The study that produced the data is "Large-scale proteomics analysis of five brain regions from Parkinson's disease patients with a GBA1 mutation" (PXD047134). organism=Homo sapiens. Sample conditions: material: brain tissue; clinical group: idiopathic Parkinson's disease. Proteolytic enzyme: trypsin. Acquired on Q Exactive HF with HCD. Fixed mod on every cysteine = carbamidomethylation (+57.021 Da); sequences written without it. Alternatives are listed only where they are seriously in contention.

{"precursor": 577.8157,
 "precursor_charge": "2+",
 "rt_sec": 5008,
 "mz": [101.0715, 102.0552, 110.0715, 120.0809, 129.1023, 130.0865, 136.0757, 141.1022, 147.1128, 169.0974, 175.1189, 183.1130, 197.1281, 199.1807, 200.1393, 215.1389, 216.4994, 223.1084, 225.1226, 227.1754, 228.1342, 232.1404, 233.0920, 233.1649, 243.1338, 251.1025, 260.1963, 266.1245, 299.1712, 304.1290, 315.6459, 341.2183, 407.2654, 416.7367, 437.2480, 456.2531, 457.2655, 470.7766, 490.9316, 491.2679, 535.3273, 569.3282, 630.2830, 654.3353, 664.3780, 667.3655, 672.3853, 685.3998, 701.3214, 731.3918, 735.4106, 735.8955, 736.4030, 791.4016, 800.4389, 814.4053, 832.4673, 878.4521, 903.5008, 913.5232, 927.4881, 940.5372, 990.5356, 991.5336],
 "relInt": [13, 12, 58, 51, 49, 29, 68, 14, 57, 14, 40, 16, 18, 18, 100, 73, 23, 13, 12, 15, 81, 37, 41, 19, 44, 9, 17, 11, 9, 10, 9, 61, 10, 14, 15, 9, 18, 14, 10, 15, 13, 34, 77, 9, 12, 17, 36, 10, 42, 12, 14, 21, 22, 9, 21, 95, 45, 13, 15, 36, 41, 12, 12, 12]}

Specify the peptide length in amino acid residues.
Residues: 11.

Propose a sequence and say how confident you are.
NLILAPGEDGR
Estimated confidence: probable, 90%

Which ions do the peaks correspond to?
102.0552 immonium E, 175.1189 y1, 200.1393 a2, 228.1342 b2, 232.1404 y2, 315.6459 y6++, 341.2183 b3, 630.2830 y6, 701.3214 y7, 814.4053 y8, 927.4881 y9
Further peaks fit a co-eluting peptide: ELLQHQFLK, charge 2, m/z 578.33; its peaks: 147.1128 y1, 243.1338 b2, 260.1963 y2, 407.2654 y3, 535.3273 y4, 672.3853 y5, 800.4389 y6, 913.5232 y7